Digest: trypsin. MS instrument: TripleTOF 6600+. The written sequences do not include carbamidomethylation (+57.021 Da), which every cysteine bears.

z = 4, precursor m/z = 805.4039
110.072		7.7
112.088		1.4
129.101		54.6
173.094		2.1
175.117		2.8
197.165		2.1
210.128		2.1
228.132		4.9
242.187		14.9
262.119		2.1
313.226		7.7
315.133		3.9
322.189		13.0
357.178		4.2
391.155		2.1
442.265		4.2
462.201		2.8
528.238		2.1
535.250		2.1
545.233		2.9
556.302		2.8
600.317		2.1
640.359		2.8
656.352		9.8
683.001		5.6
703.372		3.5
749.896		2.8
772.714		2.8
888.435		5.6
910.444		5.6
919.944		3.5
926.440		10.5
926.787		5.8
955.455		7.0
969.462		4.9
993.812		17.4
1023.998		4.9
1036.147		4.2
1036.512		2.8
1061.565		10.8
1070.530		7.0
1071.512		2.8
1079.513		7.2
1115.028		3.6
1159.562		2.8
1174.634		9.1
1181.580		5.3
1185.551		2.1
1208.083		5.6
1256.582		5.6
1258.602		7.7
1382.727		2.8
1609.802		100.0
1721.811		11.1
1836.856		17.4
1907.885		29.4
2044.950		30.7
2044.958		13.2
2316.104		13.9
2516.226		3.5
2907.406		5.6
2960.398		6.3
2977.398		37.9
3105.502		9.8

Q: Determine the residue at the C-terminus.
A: R, arginine.

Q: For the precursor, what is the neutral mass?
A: Take the m/z, subtract 1.00728, multiply what remains by 4, and you get 3217.586 Da.

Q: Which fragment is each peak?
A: 175.117 = y1, 322.189 = y2, 910.444 = y7, 1181.580 = y9, 1721.811 = y14, 1836.856 = y15, 1907.885 = y16, 2044.950 = y17, 1079.513 = y18^2, 1115.028 = y19^2, 2316.104 = y20, 772.714 = y20^3, 1208.083 = y21^2, 2516.226 = y22, 1258.602 = y22^2, 888.435 = y23^3, 926.440 = y24^3, 969.462 = y25^3, 2977.398 = y26, 3105.502 = y27, 242.187 = b2, 313.226 = b3, 442.265 = b4, 556.302 = b5, 703.372 = b6, 1061.565 = b10, 1174.634 = b11, 656.352 = b12^2, 1382.727 = b13, 1070.530 = y18-H2O^2, 2960.398 = y26-NH3, 1609.802 = precursor^2, 262.119 = int. NF, 462.201 = int. AENF, 110.072 = imm. H, 112.088 = imm. R-NH3

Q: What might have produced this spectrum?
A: LKAENFTVSAIHADLPQSDRDTIMNEFR
Confidence in the match: 99%

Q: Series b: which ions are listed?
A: b2, b3, b4, b5, b6, b10, b11, b12 and b13.

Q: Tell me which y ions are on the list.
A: y1, y2, y7, y9, y14, y15, y16, y17, y18, y19, y20, y21, y22, y23, y24, y25, y26 and y27.

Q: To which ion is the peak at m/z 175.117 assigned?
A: Ion y1 is the peak at m/z 175.117: the last residue (R), charge 1+.